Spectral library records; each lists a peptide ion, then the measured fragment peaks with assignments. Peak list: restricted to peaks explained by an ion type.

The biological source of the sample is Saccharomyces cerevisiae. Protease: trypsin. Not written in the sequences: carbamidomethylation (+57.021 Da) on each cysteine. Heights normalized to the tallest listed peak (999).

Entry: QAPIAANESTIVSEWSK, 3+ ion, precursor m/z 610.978
- 147.11 | 61 <y1>,
- 159.09 | 113 <W immonium>,
- 172.11 | 173 <a2>,
- 182.09 | 92 <b2-H2O>,
- 183.15 | 182 <internal-PI-CO>,
- 186.09 | 62 <internal-AN>,
- 187.14 | 121 <internal-TI-CO>,
- 200.10 | 147 <b2>,
- 211.14 | 93 <internal-PI>,
- 215.14 | 68 <internal-TI>,
- 226.08 | 70 <internal-NE-H2O>,
- 234.14 | 185 <y2>,
- 244.09 | 149 <internal-NE>,
- 282.18 | 159 <internal-API>,
- 353.22 | 124 <internal-APIA>,
- 386.17 | 59 <internal-AANE>,
- 392.23 | 93 <b4-H2O>,
- 393.22 | 149 <b4-NH3>,
- 420.22 | 310 <y3>,
- 463.27 | 131 <b5-H2O>,
- 464.25 | 147 <b5-NH3>,
- 467.26 | 86 <internal-PIAAN>,
- 481.28 | 141 <b5>,
- 534.30 | 135 <b6-H2O>,
- 549.27 | 110 <y4>,
- 552.31 | 128 <b6>,
- 596.30 | 103 <internal-PIAANE>,
- 636.30 | 660 <y5>,
- 648.34 | 68 <b7-H2O>,
- 649.33 | 59 <b7-NH3>,
- 666.36 | 143 <b7>,
- 735.37 | 999 <y6>,
- 848.45 | 370 <y7>,
- 949.50 | 302 <y8>,
- 965.47 | 136 <b10-H2O>,
- 983.47 | 92 <b10>,
- 1036.53 | 209 <y9>
ID confidence: 99%

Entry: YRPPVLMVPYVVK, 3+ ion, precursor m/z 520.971
- 136.08 | 154 <Y immonium>,
- 147.11 | 214 <y1>,
- 246.18 | 123 <y2>,
- 257.64 | 116 <b4^2+>,
- 303.15 | 130 <b2-NH3>,
- 303.19 | 200 <y5^2+>,
- 320.17 | 243 <b2>,
- 345.25 | 143 <y3>,
- 360.19 | 604 <internal-VPY>,
- 363.72 | 75 <b6^2+>,
- 417.23 | 176 <b3>,
- 459.26 | 255 <internal-VPYV>,
- 508.31 | 116 <y4>,
- 585.35 | 374 <a5>,
- 605.37 | 999 <y5>,
- 613.34 | 808 <b5>,
- 698.43 | 215 <a6>,
- 704.43 | 289 <y6>,
- 726.43 | 800 <b6>,
- 829.47 | 201 <a7>,
- 835.47 | 286 <y7>,
- 857.47 | 526 <b7>,
- 948.55 | 91 <y8>
ID confidence: 99%

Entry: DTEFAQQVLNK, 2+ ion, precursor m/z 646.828
- 120.08 | 439 <F immonium>,
- 129.10 | 453 <y1-H2O>,
- 130.09 | 154 <y1-NH3>,
- 147.11 | 394 <y1>,
- 189.09 | 606 <a2>,
- 199.07 | 999 <b2-H2O>,
- 200.10 | 169 <internal-AQ>,
- 217.08 | 399 <b2>,
- 228.13 | 169 <internal-QV>,
- 244.13 | 151 <y2-NH3>,
- 257.12 | 184 <internal-QQ>,
- 261.16 | 631 <y2>,
- 328.11 | 837 <b3-H2O>,
- 328.16 | 206 <internal-AQQ>,
- 346.12 | 361 <b3>,
- 347.17 | 109 <internal-FAQ>,
- 374.24 | 445 <y3>,
- 427.23 | 218 <internal-AQQV>,
- 473.31 | 227 <y4>,
- 475.23 | 93 <internal-FAQQ>,
- 584.34 | 128 <y5-NH3>,
- 601.37 | 264 <y5>,
- 712.40 | 220 <y6-NH3>,
- 729.43 | 302 <y6>,
- 783.44 | 90 <y7-NH3>,
- 800.46 | 784 <y7>,
- 930.50 | 138 <y8-NH3>,
- 947.53 | 548 <y8>,
- 1076.58 | 197 <y9>
ID confidence: 99%

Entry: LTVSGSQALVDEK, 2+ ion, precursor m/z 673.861
- 129.10 | 840 <y1-H2O>,
- 130.09 | 351 <y1-NH3>,
- 147.11 | 610 <y1>,
- 187.14 | 344 <a2>,
- 197.13 | 651 <b2-H2O>,
- 215.14 | 467 <b2>,
- 258.14 | 234 <y2-H2O>,
- 276.16 | 223 <y2>,
- 296.20 | 270 <b3-H2O>,
- 391.18 | 437 <y3>,
- 490.25 | 267 <y4>,
- 603.33 | 393 <y5>,
- 889.46 | 165 <y8>,
- 946.48 | 552 <y9>,
- 1033.52 | 999 <y10>,
- 1132.59 | 375 <y11>
ID confidence: 99%

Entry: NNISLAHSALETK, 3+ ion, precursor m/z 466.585
- 129.10 | 999 <y1-H2O>,
- 130.09 | 435 <y1-NH3>,
- 147.11 | 643 <y1>,
- 212.07 | 318 <b2-NH3>,
- 229.09 | 513 <b2>,
- 230.15 | 107 <y2-H2O>,
- 248.16 | 765 <y2>,
- 325.15 | 155 <b3-NH3>,
- 393.21 | 559 <y7^2+>,
- 409.22 | 162 <internal-SLAH>,
- 428.73 | 523 <y8^2+>,
- 485.27 | 310 <y9^2+>,
- 519.78 | 136 <y10-H2O^2+>,
- 528.79 | 676 <y10^2+>,
- 561.32 | 208 <y5>,
- 585.33 | 147 <y11^2+>,
- 630.35 | 107 <y6-H2O>,
- 648.36 | 795 <y6>,
- 785.42 | 495 <y7>,
- 856.45 | 365 <y8>,
- 1056.57 | 182 <y10>
ID confidence: 99%